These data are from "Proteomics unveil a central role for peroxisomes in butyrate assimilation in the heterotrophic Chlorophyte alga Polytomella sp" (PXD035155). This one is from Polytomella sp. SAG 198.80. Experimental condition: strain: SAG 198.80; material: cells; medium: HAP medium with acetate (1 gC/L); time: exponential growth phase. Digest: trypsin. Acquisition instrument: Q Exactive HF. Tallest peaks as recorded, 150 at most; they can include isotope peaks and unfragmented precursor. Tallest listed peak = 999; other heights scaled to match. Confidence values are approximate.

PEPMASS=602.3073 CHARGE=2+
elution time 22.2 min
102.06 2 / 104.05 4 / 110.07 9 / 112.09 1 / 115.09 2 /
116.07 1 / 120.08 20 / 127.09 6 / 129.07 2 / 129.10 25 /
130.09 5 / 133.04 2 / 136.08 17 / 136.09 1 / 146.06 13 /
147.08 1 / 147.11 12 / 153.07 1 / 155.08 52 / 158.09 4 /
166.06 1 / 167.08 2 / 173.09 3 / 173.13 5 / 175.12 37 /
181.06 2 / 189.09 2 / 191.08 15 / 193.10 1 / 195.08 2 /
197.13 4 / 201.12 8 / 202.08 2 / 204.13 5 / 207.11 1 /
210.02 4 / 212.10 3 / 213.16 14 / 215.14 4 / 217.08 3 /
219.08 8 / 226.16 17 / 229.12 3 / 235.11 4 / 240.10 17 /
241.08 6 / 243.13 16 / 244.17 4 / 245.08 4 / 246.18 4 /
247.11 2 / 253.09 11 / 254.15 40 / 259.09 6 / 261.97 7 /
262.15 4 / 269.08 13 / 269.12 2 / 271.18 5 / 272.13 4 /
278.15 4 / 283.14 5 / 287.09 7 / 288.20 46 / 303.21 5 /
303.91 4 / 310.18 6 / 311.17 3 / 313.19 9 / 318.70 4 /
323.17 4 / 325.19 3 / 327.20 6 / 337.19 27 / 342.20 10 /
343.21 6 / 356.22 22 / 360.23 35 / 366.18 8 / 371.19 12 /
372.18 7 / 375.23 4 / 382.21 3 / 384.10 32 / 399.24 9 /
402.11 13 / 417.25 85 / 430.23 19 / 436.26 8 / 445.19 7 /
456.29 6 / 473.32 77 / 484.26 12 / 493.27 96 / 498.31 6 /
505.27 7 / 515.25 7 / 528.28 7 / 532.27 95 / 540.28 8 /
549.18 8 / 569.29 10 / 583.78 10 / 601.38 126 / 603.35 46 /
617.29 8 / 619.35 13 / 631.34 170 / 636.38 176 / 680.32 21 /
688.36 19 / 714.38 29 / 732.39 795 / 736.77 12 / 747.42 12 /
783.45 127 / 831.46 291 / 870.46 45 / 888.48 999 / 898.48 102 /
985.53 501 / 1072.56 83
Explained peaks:
888.48 y8
732.39 y6
985.53 y9
831.46 y7
631.34 y5
493.27 y9++
532.27 y4
417.25 y3
1072.56 y10
155.08 PG internal
288.20 y2
870.46 y8-H2O
254.15 PGV internal
175.12 y1
714.38 y6-H2O
243.13 EL internal
191.08 a2
484.26 y9-H2O++
399.24 y3-H2O
201.12 VT internal
219.08 b2
515.25 y4-NH3
127.09 PG-CO internal
173.13 VT-CO internal
271.18 y2-NH3
215.14 EL-CO internal
104.05 immonium M
245.08 DE internal
158.09 y1-NH3
217.08 DE-CO internal
102.06 immonium E
112.09 immonium R-NH3
Peptide call: MSPGVTVDELR
Conf.: near certain
Runners-up: none close
Calculated mass: 1202.5965 Da
Precursor mass error: +2.9 ppm
Matched intensity: 72%
From protein: Probable N-acetyl-gamma-glutamyl-phosphate reductase, chloroplastic (PPAR00522_LOCUS6612, A0A7S0URU5)
Observed mass: 1202.600 Da
Order not fixed by the main ion series: none